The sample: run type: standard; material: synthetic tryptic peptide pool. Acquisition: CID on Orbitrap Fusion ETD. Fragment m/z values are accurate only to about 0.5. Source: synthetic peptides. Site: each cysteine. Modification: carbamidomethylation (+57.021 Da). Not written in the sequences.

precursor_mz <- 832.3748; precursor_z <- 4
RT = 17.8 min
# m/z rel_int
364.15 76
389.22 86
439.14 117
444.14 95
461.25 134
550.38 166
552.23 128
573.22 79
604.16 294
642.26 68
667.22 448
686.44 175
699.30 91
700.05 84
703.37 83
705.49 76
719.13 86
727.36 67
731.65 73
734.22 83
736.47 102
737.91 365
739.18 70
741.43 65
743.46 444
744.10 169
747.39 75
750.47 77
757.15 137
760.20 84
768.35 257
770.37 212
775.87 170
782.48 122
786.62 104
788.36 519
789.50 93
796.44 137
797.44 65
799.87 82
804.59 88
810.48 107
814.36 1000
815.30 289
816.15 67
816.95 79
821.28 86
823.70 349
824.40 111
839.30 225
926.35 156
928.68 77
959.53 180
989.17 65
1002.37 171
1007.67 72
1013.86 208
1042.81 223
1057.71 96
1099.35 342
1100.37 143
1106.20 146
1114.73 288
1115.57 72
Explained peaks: 364.15 y_3 +CGK, 782.48 y_6 +CEE, 839.30 y_7 +G, 1002.37 y_8 +Y, 1099.35 y_9 +P, 550.38 y_9^2, 736.47 y_13^2, 739.18 y_19^3, 926.35 y_24^3, 1042.81 y_27^3 +SYV, 703.37 b_12^2, 760.20 b_13^2 +I, 928.68 b_16^2 +ISH, 1057.71 b_19^2 +SGN, 1114.73 b_20^2 +N, 743.46 b_20^3, 821.28 y_7-H2O, 747.39 a_7, 1100.37 y_9 M+1
Leading candidate: NSSYVHSSLHRHIISHSGNNPYGCEECGK 99%
PTMs: only the fixed ones; Formula: C138H208N46O47S2; Share of listed intensity explained: 29%; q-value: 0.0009; Measured neutral mass: 3325.470 Da